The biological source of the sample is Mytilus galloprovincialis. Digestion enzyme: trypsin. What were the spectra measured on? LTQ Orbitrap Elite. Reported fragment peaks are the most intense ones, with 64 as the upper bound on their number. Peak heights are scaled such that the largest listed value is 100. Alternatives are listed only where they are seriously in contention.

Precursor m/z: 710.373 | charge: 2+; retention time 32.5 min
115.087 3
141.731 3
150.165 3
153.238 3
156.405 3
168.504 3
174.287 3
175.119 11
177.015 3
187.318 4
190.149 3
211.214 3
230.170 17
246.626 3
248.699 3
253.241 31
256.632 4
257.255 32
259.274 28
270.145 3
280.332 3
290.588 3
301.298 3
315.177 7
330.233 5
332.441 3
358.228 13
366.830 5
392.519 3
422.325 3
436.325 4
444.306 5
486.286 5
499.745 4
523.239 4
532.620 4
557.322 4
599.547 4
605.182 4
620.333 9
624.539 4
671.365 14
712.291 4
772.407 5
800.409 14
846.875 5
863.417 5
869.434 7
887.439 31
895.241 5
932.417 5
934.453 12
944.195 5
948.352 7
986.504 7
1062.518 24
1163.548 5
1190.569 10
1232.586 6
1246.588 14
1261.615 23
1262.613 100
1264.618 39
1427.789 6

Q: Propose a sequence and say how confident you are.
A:
* [TMT6plex]-QQANESVTSAR 0.99

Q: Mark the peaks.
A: 175.119 = y1, 230.170 = whole tag, 315.177 = y3-H2O, 330.233 = a1, 358.228 = b1, 486.286 = b2, 557.322 = b3, 620.333 = y6, 671.365 = b4, 772.407 = a5, 800.409 = b5, 863.417 = y8, 869.434 = b6-H2O, 887.439 = b6, 934.453 = y9, 986.504 = b7, 1062.518 = y10

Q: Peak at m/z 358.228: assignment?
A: The peak at m/z 358.228 belongs to b1, i.e. the first residue (Q), charge 1+.

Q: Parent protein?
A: Uncharacterized protein (MGAL_10B031123, A0A8B6G7P5), residues 1584 to 1594.